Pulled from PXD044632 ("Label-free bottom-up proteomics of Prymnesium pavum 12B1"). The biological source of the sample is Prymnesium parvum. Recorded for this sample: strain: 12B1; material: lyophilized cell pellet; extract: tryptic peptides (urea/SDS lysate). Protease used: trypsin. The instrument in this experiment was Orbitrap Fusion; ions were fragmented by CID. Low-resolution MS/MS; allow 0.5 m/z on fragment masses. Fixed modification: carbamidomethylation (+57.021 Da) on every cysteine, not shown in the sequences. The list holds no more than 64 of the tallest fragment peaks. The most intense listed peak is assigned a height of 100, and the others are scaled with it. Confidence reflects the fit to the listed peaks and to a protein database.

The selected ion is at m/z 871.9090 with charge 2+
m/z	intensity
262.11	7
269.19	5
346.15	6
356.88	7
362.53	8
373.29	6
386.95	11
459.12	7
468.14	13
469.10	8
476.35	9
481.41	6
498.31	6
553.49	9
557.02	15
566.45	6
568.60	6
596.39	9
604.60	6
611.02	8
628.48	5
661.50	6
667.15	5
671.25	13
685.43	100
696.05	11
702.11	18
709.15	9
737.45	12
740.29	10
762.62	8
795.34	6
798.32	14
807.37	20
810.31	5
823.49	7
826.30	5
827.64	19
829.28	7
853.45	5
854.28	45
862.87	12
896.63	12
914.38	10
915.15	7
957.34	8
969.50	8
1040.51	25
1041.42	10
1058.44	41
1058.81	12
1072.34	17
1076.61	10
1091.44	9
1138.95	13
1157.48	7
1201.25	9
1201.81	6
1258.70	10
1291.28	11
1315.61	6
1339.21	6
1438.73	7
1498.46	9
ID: AVVASGGENEGSPPEGASK, 99%
Formula: C71H115N21O30
Backbone bonds with an ion: 8 of 18
Protein: Uncharacterized protein (AB1Y20_019345, A0AB34JSF4)
Organism: Prymnesium parvum
Residues the ladder does not order: A1-V3, G7-E8, N9-E10, G11-S12, P13-G16, A17-K19
Matched peaks:
685.43,y7
1058.44,b12
1040.51,b12-H2O
702.11,y15²⁺
1072.34,y11
671.25,b8
737.45,y16²⁺
862.87,precursor-H2O²⁺
1258.70,y13
914.38,b10
829.28,y9
1438.73,b16
1315.61,y14